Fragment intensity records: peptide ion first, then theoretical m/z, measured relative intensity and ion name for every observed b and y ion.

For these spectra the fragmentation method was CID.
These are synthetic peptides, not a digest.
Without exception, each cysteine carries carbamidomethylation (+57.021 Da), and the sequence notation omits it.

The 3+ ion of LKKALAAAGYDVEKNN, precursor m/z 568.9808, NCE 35
185.644 / 10 [b3²⁺]
242.186 / 50 [b2]
247.104 / 30 [y2]
277.705 / 20 [b5²⁺]
302.158 / 30 [y5²⁺]
313.223 / 40 [b6²⁺]
348.742 / 20 [b7²⁺]
359.672 / 50 [y6²⁺]
370.281 / 60 [b3]
375.199 / 100 [y3]
384.261 / 160 [b8²⁺]
412.771 / 70 [b9²⁺]
441.318 / 150 [b4]
469.714 / 80 [y8²⁺]
494.303 / 569 [b10²⁺]
504.241 / 420 [y4]
505.233 / 220 [y9²⁺]
540.751 / 130 [y10²⁺]
551.816 / 999 [b11²⁺]
554.402 / 300 [b5]
601.351 / 270 [b12²⁺]
603.310 / 260 [y5]
625.440 / 120 [b6]
632.812 / 30 [y12²⁺]
665.872 / 300 [b13²⁺]
668.331 / 50 [y13²⁺]
696.477 / 130 [b7]
718.337 / 400 [y6]
729.919 / 340 [b14²⁺]
732.378 / 150 [y14²⁺]
767.514 / 150 [b8]
786.941 / 569 [b15²⁺]
796.426 / 200 [y15²⁺]
824.535 / 130 [b9]
881.400 / 70 [y7]
938.421 / 100 [y8]
987.599 / 20 [b10]
1009.458 / 30 [y9]
1102.625 / 10 [b11]

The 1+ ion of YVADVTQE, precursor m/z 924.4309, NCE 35
263.139 / 20 [b2]
276.119 / 40 [y2]
334.176 / 30 [b3]
377.167 / 240 [y3]
449.203 / 330 [b4]
476.235 / 120 [y4]
548.271 / 879 [b5]
591.262 / 180 [y5]
649.319 / 480 [b6]
662.299 / 360 [y6]
761.368 / 10 [y7]
777.378 / 999 [b7]

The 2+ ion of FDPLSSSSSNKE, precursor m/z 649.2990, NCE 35
263.103 / 50 [b2]
276.155 / 10 [y2]
326.151 / 20 [y6²⁺]
360.155 / 20 [b3]
390.198 / 10 [y3]
473.239 / 70 [b4]
477.230 / 20 [y4]
518.251 / 999 [y10²⁺]
560.271 / 70 [b5]
564.262 / 40 [y5]
575.765 / 40 [y11²⁺]
734.336 / 30 [b7]
738.326 / 80 [y7]
821.368 / 30 [b8]
825.358 / 190 [y8]
938.443 / 30 [y9]
1022.443 / 20 [b10]
1035.495 / 210 [y10]
1150.522 / 30 [y11]

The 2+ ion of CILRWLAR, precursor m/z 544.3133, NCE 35
175.119 / 463 [y1]
246.156 / 753 [y2]
272.157 / 87 [b4²⁺]
273.163 / 43 [y4²⁺]
274.122 / 304 [b2]
351.214 / 87 [y5²⁺]
359.240 / 159 [y3]
365.197 / 72 [b5²⁺]
387.206 / 290 [b3]
407.756 / 130 [y6²⁺]
421.739 / 58 [b6²⁺]
457.257 / 145 [b7²⁺]
464.298 / 145 [y7²⁺]
701.421 / 101 [y5]
729.386 / 159 [b5]
814.505 / 145 [y6]
842.471 / 391 [b6]
913.508 / 999 [b7]

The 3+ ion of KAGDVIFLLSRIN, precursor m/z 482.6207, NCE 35
246.145 / 71 [y2]
292.674 / 24 [b6²⁺]
301.685 / 82 [y5²⁺]
358.227 / 82 [y6²⁺]
366.208 / 59 [b7²⁺]
402.246 / 153 [y3]
422.750 / 329 [b8²⁺]
431.761 / 129 [y7²⁺]
471.256 / 94 [b5]
489.278 / 364 [y4]
522.808 / 129 [b10²⁺]
584.340 / 188 [b6]
600.859 / 529 [b11²⁺]
602.362 / 353 [y5]
657.401 / 999 [b12²⁺]
659.380 / 24 [y12²⁺]
715.446 / 59 [y6]
731.409 / 165 [b7]
844.493 / 118 [b8]

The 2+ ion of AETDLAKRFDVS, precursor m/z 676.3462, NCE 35
201.087 / 40 [b2]
302.135 / 40 [b3]
417.162 / 70 [b4]
443.243 / 40 [b8²⁺]
467.214 / 20 [y4]
468.269 / 130 [y8²⁺]
516.777 / 50 [b9²⁺]
525.783 / 120 [y9²⁺]
530.246 / 80 [b5]
574.291 / 999 [b10²⁺]
576.306 / 470 [y10²⁺]
601.283 / 170 [b6]
623.315 / 759 [y5]
640.828 / 90 [y11²⁺]
729.378 / 20 [b7]
751.410 / 230 [y6]
822.447 / 280 [y7]
885.479 / 100 [b8]
935.531 / 160 [y8]
1032.547 / 20 [b9]
1050.558 / 70 [y9]
1147.574 / 40 [b10]
1151.605 / 100 [y10]

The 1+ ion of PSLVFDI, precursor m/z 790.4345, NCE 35
247.129 / 30 [y2]
298.176 / 130 [b3]
394.197 / 30 [y3]
397.245 / 480 [b4]
493.266 / 60 [y4]
544.313 / 430 [b5]
606.350 / 60 [y5]
659.340 / 999 [b6]
693.382 / 20 [y6]

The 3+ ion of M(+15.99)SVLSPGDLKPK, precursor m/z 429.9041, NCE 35
235.075 / 133 [b2]
243.176 / 200 [y4²⁺]
244.166 / 67 [y2]
300.689 / 133 [y5²⁺]
334.143 / 200 [b3]
372.261 / 67 [y3]
377.727 / 533 [y7²⁺]
421.243 / 999 [y8²⁺]
477.785 / 599 [y9²⁺]
485.345 / 67 [y4]
522.773 / 266 [b10²⁺]
527.319 / 200 [y10²⁺]
534.259 / 67 [b5]
571.300 / 266 [b11²⁺]
600.372 / 67 [y5]
657.393 / 67 [y6]
754.446 / 67 [y7]